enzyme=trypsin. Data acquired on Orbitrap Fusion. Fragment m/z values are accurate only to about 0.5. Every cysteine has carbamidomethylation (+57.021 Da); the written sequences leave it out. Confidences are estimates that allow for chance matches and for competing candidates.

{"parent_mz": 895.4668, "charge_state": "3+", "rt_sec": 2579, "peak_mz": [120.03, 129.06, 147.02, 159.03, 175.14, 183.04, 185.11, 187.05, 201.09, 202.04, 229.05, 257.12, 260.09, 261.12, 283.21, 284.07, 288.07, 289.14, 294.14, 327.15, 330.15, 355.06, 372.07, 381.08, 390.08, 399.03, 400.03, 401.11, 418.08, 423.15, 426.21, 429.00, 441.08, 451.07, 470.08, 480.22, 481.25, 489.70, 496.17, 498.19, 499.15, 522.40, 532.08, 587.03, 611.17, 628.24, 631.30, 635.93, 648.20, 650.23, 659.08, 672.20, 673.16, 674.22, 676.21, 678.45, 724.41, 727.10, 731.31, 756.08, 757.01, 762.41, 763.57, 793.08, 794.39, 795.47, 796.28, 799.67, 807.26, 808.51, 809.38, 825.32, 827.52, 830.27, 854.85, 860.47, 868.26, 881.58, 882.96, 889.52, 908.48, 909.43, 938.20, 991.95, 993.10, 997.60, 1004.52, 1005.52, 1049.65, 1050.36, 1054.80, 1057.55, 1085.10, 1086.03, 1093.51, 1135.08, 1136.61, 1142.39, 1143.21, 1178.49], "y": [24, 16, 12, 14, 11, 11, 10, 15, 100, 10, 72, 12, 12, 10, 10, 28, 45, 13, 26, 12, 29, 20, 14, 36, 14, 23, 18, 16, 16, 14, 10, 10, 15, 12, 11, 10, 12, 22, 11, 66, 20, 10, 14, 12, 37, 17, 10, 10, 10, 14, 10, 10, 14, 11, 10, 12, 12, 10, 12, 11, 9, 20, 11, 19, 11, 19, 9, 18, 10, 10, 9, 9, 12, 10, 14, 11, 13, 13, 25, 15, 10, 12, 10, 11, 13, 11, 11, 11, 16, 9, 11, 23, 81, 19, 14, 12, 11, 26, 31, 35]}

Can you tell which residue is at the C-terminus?
Lysine [K].

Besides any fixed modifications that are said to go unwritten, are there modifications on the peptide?
None.

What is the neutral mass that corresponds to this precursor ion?
Mass (neutral) 2683.379 Da, computed as (m/z − 1.00728) × 3.

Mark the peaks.
147.02	y(1) +K
294.14	y(2) +F
498.19	y(4) +GF
611.17	y(5) +I
724.41	y(6) +I
795.47	y(7) +A
908.48	y(8) +I
991.95	y(17)++
1049.65	y(18)++ +D
1085.10	y(19)++ +A
1178.49	y(21)++ +SV
229.05	b(2) +DL
330.15	b(3) +T
129.06	y(1)-H2O
423.15	y(3)-H2O
480.22	y(4)-H2O
481.25	y(4)-NH3
201.09	a(2)
120.03	imm. F
499.15	y(4) isotope
796.28	y(7) isotope

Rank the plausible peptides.
DLTSVADAEQFLKDNEIAIIGFFK
Estimated probability: 99%

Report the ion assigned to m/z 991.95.
m/z 991.95 is assigned as y(17)++, that is, the last 17 residues (AEQFLKDNEIAIIGFFK), charge 2+.

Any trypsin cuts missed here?
Yes, 1; the enzyme did not cut after K13.

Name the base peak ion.
Ion: a(2). m/z: 201.09. Corresponds to the first 2 residues (DL), charge 1+, minus CO.